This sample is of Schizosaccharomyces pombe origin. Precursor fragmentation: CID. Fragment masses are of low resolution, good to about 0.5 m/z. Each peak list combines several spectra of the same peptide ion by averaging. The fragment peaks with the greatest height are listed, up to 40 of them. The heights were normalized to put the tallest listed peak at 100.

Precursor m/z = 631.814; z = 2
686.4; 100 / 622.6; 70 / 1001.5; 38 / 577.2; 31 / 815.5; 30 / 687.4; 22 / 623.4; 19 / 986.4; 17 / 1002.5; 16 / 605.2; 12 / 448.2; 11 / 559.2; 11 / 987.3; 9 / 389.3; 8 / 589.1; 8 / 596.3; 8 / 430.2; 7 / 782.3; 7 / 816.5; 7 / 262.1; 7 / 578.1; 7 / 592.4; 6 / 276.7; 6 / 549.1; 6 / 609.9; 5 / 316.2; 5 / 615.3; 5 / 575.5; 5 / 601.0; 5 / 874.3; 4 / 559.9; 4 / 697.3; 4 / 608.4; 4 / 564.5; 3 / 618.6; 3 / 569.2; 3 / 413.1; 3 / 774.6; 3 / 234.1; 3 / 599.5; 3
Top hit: C[Carbamidomethyl]TWEPSILTR, 99%
Modifications: carbamidomethylation on C1
Calculated monoisotopic mass: 1261.6125 Da
Explained intensity: 71%
From protein: ER protein translocation subcomplex subunit sec67 (sec67, O14085)
Organism: Schizosaccharomyces pombe
Order not fixed by the main ion series: C1-T2, P5-I7, L8-R10
What each peak is:
234.1: a2
262.1: b2
389.3: y3
430.2: b3-H2O
448.2: b3
559.2: b4-H2O
577.2: b4
578.1: b4+i
622.6: p-H2O(2+)
686.4: y6
687.4: y6+i
815.5: y7
816.5: y7+i
874.3: b7
1001.5: y8
1002.5: y8+i